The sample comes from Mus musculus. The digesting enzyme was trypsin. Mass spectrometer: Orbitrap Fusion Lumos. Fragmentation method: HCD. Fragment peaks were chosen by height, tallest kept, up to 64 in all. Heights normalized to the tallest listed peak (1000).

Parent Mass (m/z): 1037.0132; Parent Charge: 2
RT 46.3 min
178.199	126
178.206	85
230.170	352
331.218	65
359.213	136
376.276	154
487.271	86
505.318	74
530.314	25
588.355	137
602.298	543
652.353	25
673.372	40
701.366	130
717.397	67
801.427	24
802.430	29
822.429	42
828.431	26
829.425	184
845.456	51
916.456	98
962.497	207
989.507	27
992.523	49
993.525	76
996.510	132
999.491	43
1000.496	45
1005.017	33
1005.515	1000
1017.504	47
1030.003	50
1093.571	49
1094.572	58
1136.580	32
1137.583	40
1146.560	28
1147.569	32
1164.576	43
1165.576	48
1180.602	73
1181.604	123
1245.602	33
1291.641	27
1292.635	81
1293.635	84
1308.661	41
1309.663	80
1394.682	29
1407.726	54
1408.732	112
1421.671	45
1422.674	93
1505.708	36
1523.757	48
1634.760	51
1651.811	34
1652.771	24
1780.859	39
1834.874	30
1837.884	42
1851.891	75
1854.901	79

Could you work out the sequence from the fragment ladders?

The precursor at m/z 1037.0132, charge 2+, has a neutral mass of 2072.012 Da.

y-ion ladder, read starting at the C-terminus, from H2O plus a proton (19.018):
y1 376.276: +357.258 = K(+229.16)
y2 505.318: +129.042 = E
y3 652.353: +147.035 = M(+15.99)
Gap between the last y ion and the whole peptide (MH+): 1420.67 = a stretch of undetermined residues

From a start of one proton (1.007), the b ions read from the N-terminal end:
b1 359.213: +358.206 = E with the terminal +229.16
b2 487.271: +128.058 = Q
b3 602.298: +115.027 = D
b4 701.366: +99.068 = V
b5 829.425: +128.059 = Q
b6 916.456: +87.031 = S
b7 1017.504: +101.048 = T
b8 1164.576: +147.072 = F
b9 1292.635: +128.059 = Q
b10 1421.671: +129.036 = E
The whole peptide (MH+ - H2O) lies 633.34 above the last b ion, matching a stretch of undetermined residues

Result: [+229.1629]-EQDVQSTFQEM[+15.9949]EK[+229.1629], 2072.014 Da (calculated).

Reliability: very high, 99%
Peak annotations:
- 230.17: cleaved tag
- 331.22: a1
- 359.21: b1
- 376.28: y1
- 487.27: b2
- 505.32: y2
- 588.36: y3-CH4SO
- 602.30: b3
- 652.35: y3
- 673.37: a4
- 701.37: b4
- 717.40: y4-CH4SO
- 801.43: a5
- 829.43: b5
- 845.46: y5-CH4SO
- 916.46: b6
- 989.51: a7
- 992.52: y6-CH4SO
- 999.49: b7-H2O
- 1000.50: b7-H2O isotope
- 1005.02: prec-CH4SO 2+
- 1017.50: b7
- 1093.57: y7-CH4SO
- 1094.57: y7-CH4SO isotope
- 1136.58: a8
- 1137.58: a8 isotope
- 1146.56: b8-H2O
- 1147.57: b8-H2O isotope
- 1164.58: b8
- 1165.58: b8 isotope
- 1180.60: y8-CH4SO
- 1292.64: b9
- 1293.64: b9 isotope
- 1308.66: y9-CH4SO
- 1407.73: y10-CH4SO
- 1421.67: b10